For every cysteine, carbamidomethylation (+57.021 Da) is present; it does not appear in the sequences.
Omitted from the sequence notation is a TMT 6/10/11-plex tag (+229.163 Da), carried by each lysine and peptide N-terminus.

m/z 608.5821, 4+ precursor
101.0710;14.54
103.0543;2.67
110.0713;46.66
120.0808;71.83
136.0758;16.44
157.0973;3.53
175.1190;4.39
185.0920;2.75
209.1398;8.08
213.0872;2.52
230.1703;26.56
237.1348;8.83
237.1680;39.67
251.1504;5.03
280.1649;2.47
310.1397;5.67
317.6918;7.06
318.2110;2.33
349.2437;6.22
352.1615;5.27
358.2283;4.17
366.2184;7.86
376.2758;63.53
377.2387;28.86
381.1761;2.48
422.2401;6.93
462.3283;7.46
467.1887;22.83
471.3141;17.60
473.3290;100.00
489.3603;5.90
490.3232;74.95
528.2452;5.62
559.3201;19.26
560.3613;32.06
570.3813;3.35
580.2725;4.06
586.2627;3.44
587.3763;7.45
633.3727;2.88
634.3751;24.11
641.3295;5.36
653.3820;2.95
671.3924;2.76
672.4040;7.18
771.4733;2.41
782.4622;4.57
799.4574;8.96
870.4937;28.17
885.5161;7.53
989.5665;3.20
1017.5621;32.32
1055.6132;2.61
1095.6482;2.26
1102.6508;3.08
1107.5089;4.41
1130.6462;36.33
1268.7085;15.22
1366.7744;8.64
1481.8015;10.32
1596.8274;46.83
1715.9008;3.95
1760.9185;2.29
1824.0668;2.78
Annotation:
mz,ion
101.0710,immonium Q
110.0713,immonium H
120.0808,immonium F
157.0973,SP-CO internal
185.0920,SP internal
209.1398,HV-CO internal
213.0872,PD internal
230.1703,intact tag
237.1348,HV internal
237.1680,y2++
251.1504,IH internal
310.1397,PPD internal
349.2437,a1
352.1615,HVD internal
376.2758,y1
377.2387,b1
381.1761,PPDA internal
462.3283,a2
467.1887,HVDD internal
473.3290,y2
490.3232,b2
528.2452,PPDAF internal
560.3613,y3
587.3763,b3
641.3295,PPDAFI internal
671.3924,y4-NH3
799.4574,b5
870.4937,b6
989.5665,a7
1017.5621,b7
1102.6508,a8
1130.6462,b8
1366.7744,b10
1481.8015,b11
1596.8274,b12
Likeliest peptide: FLPPDAFIHVDDFQSPK (near certain)
Error: +0.2 ppm
Bond coverage: 13 of 16
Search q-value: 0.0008
Measured neutral mass: 2430.299 Da
Order not shown by the fragments: P4-D5, H9-V10, F13-Q14

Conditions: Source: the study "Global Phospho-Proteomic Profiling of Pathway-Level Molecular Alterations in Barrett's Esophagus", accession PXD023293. The sample was sourced from Homo sapiens. Conditions of this sample: material: esophageal biopsy; multiplexed: Barrett's esophagus, paired adjacent normal and non-Barrett's control biopsies. Enzyme: trypsin. Spectra from Q Exactive HF-X. The peak lists were processed by MaxQuant, which moves fragments of known charge to their 1+ m/z.